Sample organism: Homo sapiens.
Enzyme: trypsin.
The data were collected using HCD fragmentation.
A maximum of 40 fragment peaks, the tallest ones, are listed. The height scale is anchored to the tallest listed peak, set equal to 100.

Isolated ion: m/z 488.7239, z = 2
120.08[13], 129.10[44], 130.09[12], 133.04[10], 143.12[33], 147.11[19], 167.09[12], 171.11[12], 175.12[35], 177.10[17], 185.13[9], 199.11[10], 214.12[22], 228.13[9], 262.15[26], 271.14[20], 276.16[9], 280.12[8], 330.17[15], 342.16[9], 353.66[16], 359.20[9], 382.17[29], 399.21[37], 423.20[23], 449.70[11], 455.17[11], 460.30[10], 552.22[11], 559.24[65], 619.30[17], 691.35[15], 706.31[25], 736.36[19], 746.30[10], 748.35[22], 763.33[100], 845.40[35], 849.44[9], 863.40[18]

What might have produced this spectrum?
#1 (carb)-GLGFC(cam)HSR (prob. 99%)

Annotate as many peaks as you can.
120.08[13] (immonium F), 129.10[44] (?), 130.09[12] (?), 133.04[10] (immonium C(cam)), 143.12[33] (internal LG-CO), 147.11[19] (?), 167.09[12] (?), 171.11[12] (internal LG), 175.12[35] (y1), 177.10[17] (?), 185.13[9] (?), 199.11[10] (?), 214.12[22] (b2), 228.13[9] (?), 262.15[26] (y2), 271.14[20] (b3), 276.16[9] (?), 280.12[8] (y4(2+)), 330.17[15] (?), 342.16[9] (?), 353.66[16] (y5(2+)), 359.20[9] (?), 382.17[29] (y6(2+)), 399.21[37] (y3), 423.20[23] (?), 449.70[11] (?), 455.17[11] (?), 460.30[10] (?), 552.22[11] (?), 559.24[65] (y4), 619.30[17] (?), 691.35[15] (?), 706.31[25] (y5), 736.36[19] (?), 746.30[10] (y6-NH3), 748.35[22] (?), 763.33[100] (y6), 845.40[35] (?), 849.44[9] (?), 863.40[18] (?)

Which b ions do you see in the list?
b2 and b3.

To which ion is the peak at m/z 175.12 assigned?
Identity of m/z 175.12: y1 - the last residue (R), charge 1+.

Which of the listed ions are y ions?
y1, y2, y3, y4, y5 and y6.